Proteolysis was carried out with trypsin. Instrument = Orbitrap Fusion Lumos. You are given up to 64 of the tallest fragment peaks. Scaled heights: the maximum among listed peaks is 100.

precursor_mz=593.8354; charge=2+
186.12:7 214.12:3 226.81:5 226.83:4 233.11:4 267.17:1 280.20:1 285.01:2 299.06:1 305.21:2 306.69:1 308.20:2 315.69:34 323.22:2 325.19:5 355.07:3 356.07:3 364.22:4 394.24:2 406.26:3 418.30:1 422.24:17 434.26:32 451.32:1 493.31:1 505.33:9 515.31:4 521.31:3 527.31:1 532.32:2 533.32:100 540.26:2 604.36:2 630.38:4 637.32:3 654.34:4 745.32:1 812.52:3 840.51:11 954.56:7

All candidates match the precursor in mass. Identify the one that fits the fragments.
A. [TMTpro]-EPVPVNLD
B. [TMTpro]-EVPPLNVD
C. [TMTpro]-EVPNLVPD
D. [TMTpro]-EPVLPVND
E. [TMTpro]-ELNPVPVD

B

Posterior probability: 98%
Ions assigned: 186.12 [internal-NV-CO], 214.12 [internal-NV], 233.11 [y2+], 305.21 [whole tag], 308.20 [internal-PPL], 325.19 [internal-PLN], 406.26 [a1+], 422.24 [internal-PPLN], 434.26 [b1+], 505.33 [a2+], 515.31 [b2-H2O+], 521.31 [internal-PPLNV], 533.32 [b2+], 540.26 [y5-NH3+], 630.38 [b3+], 637.32 [y6-NH3+], 654.34 [y6+], 812.52 [a5+], 840.51 [b5+], 954.56 [b6+]